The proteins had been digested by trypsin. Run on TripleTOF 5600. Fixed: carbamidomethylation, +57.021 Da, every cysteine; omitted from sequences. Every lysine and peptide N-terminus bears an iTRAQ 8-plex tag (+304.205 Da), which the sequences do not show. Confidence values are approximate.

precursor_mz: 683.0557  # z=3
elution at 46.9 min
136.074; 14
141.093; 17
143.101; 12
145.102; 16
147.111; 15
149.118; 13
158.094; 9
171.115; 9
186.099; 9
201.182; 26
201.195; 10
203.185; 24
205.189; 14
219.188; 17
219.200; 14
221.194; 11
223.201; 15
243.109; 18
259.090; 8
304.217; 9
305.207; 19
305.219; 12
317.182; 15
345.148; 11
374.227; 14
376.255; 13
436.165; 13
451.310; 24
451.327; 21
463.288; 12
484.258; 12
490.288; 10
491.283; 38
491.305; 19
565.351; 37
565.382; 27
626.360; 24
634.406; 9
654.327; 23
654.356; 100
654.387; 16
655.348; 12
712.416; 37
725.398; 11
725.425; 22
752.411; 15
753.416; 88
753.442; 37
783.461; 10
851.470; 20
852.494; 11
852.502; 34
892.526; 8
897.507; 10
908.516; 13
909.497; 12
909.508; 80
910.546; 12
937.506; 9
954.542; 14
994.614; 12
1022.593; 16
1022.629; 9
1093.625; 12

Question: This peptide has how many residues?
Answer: Length: 13 residues.

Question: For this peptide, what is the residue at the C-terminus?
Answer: Lysine (K).

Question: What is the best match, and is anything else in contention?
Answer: {"WYVVGLAGNAFNK": "99%"}

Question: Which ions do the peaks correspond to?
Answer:
ion	m/z
immonium Y	136.074
int(AGN)	243.109
y(1)	451.310
a(1)	463.288
b(1)	491.283
y(2)	565.351
a(2)	626.360
b(2)	654.356
y(3)	712.416
a(3)	725.425
b(3)	753.416
y(4)	783.461
b(4)	852.494
y(5)	897.507
b(5)	909.508
y(6)-17	937.506
y(6)	954.542
b(6)	1022.593
b(7)	1093.625

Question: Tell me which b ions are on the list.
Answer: b1, b2, b3, b4, b5, b6 and b7.

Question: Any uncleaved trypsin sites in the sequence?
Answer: None present.

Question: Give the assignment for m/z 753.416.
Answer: The peak at m/z 753.416 comes from b(3), that is, the first 3 residues (WYV), charge 1+.

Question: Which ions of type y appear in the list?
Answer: y1, y2, y3, y4, y5 and y6.